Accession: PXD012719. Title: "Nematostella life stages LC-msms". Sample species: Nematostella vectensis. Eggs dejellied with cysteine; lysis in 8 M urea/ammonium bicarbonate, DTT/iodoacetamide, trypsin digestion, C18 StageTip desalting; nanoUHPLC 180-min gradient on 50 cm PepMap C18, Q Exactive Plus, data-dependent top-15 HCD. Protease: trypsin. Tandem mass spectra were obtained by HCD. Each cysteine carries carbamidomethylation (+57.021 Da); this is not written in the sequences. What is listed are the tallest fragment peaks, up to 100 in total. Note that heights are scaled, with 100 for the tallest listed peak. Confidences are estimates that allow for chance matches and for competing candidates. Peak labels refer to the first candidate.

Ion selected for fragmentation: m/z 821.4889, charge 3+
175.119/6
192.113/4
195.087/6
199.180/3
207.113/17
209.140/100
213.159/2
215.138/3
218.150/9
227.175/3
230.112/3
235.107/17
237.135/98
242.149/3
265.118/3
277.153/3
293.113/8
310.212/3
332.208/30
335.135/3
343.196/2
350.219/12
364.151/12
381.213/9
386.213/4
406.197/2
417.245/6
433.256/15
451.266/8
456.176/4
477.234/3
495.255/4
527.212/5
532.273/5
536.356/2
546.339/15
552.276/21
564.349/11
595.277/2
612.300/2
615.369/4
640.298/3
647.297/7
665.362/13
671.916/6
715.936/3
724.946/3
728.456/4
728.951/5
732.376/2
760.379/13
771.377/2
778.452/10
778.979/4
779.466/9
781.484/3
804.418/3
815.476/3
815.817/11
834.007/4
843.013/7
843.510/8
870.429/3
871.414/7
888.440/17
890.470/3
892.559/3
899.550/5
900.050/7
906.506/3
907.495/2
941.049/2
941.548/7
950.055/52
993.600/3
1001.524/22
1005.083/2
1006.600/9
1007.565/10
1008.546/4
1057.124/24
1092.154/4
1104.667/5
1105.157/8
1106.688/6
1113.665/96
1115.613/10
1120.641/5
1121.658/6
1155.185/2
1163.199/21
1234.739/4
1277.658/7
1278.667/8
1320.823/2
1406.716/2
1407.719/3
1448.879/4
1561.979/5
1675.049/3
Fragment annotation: 218.150: y2, 381.213: y3, 495.255: y4, 552.276: y5, 665.362: y6, 778.452: y7, 906.506: y8, 1120.641: y10, 950.055: y17(2+), 1006.600: y18(2+), 1057.124: y19(2+), 1113.665: y20(2+), 1163.199: y21(2+), 237.135: b2, 350.219: b3, 451.266: b4, 564.349: b5, 615.369: b11(2+), 671.916: b12(2+), 728.456: b13(2+), 778.979: b14(2+), 843.013: b15(2+), 899.550: b16(2+), 941.049: y17-H2O(2+), 941.548: y17-NH3(2+), 1104.667: y20-H2O(2+), 1105.157: y20-NH3(2+), 332.208: b3-H2O, 433.256: b4-H2O, 546.339: b5-H2O, 834.007: b15-H2O(2+), 209.140: a2, 536.356: a5, 815.476: precursor-H2O(3+), 815.817: precursor-NH3(3+), 199.180: int(II-CO), 207.113: int(YA-CO), 213.159: int(VL), 215.138: int(LT), 227.175: int(II), 230.112: int(TQ), 235.107: int(YA), 242.149: int(QL), 335.135: int(GNY), 343.196: int(LTQ), 728.951: b13(2+)+i, 843.510: b15(2+)+i, 900.050: b16(2+)+i
Matches:
  HVLTIPPRTTIILTQLIGNYAK	99%
Mods: none; Explained intensity: 72%; Backbone bonds with an ion: 15 of 21; Measured neutral mass: 2461.445 Da